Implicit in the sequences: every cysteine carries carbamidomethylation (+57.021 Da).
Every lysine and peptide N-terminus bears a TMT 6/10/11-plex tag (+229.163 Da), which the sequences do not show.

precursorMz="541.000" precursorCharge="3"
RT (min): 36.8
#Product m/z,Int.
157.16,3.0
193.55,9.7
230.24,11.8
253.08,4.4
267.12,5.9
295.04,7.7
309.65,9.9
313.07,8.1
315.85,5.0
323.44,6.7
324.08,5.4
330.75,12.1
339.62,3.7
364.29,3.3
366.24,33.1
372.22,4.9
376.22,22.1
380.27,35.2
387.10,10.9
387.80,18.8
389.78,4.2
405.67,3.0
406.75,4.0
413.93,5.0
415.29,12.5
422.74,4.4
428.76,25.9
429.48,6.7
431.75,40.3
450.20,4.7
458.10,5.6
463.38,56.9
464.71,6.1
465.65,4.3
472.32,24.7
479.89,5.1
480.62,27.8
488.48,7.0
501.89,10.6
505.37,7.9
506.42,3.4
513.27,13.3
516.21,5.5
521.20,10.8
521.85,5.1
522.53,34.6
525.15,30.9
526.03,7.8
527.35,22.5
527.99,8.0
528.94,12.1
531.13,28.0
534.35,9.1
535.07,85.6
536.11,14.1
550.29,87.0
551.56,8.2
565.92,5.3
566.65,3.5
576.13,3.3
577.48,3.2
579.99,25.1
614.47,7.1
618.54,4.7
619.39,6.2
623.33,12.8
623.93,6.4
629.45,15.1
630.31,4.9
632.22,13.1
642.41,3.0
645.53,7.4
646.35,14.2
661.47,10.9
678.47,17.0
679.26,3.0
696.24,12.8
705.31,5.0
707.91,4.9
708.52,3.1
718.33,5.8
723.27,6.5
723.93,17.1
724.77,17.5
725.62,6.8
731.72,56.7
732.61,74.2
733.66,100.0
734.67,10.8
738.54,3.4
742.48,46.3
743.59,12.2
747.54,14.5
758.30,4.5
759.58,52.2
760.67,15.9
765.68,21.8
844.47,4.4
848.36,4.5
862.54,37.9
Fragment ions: y1 (376.22) | b4^2 (380.27) | b5^2 (428.76) | y6^2 (431.75) | y2 (463.38) | b6^2 (472.32) | y7^2 (488.48) | a2 (505.37) | precursor-H2O^3 (535.07) | y3 (550.29) | b8^2 (579.99) | b9^2 (623.33) | b3-NH3 (629.45) | b3-NH3 13C (630.31) | b3 (646.35) | y4-NH3 (661.47) | y4 (678.47) | b4 (759.58) | b4 13C (760.67) | y5 (765.68) | y6 (862.54)
Sequence: RFLLPSQSSK, confident, 99%
Modified residues: only the fixed ones
Elemental formula: C68[13C]8H127N17[15N]2O19
Share of listed intensity explained: 39%
Bonds covered: 7 of 9
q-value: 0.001
Measured neutral mass: 1619.978 Da
Residues whose order the peaks leave open: R1-L3

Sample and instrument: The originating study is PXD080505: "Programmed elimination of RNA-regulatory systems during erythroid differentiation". The study's record names Homo sapiens and Mus musculus. Sorted reticulocytes lysed in urea, reduced/alkylated, chloroform-methanol precipitated, Trypsin/LysC digested, TMT labeled, pooled, basic pH reversed-phase fractionated (12 fractions), nanoLC on Accucore C18, Orbitrap Lumos/Ascend with FAIMS in SPS-MS3 mode. Conditions of this sample: material: sorted blood reticulocytes; method: TMT multiplexed, SPS-MS3 with FAIMS; fraction: BPRP fraction 10. Digestion enzyme: trypsin. The fragmentation method was CID. MS2 resolution: low (0.5 m/z tolerance).